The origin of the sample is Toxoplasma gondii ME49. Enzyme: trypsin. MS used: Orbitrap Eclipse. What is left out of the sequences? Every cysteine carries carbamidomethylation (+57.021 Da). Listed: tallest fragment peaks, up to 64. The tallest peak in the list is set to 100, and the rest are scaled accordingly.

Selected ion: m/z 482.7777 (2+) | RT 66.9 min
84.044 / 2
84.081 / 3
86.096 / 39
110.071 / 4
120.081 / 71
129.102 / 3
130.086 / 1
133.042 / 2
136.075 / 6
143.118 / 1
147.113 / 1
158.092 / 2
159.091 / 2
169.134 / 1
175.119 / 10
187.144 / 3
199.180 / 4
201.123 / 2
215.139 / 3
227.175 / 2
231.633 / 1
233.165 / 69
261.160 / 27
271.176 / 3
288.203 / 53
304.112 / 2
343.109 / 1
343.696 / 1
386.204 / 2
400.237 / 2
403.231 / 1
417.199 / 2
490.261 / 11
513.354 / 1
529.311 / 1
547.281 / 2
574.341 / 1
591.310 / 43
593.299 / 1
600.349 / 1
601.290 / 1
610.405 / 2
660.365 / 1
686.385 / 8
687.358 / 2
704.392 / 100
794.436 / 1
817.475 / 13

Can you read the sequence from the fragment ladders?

Precursor record: m/z 482.7777 | charge 2+ | neutral mass 963.541 Da.

With water plus a proton (19.018) as the starting point, the y ladder from the C-terminus reads:
y1 175.119: +156.101 = R
y2 288.203: +113.084 = L/I
y3 403.231: +115.028 = D
y4 490.261: +87.030 = S
y5 591.310: +101.049 = T
y6 704.392: +113.082 = L/I
y7 817.475: +113.083 = L/I
How far from the last y ion to MH+? 147.07 = F

FLLTSDLR, calculated mass 963.539 Da, is the peptide that was matched. The mass differences alone cannot distinguish L from I.

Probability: 0.99
Fragment annotation: 86.096 (imm. L/I); 120.081 (imm. F); 158.092 (y1-NH3); 175.119 (y1); 187.144 (internal LT-CO); 199.180 (internal LL-CO); 215.139 (internal LT); 227.175 (internal LL); 233.165 (a2); 261.160 (b2); 271.176 (y2-NH3); 288.203 (y2); 304.112 (internal TSD); 343.696 (y6-H2O(2+)); 386.204 (y3-NH3); 400.237 (y7-H2O(2+)); 403.231 (y3); 417.199 (internal LTSD); 490.261 (y4); 591.310 (y5); 686.385 (y6-H2O); 704.392 (y6); 817.475 (y7)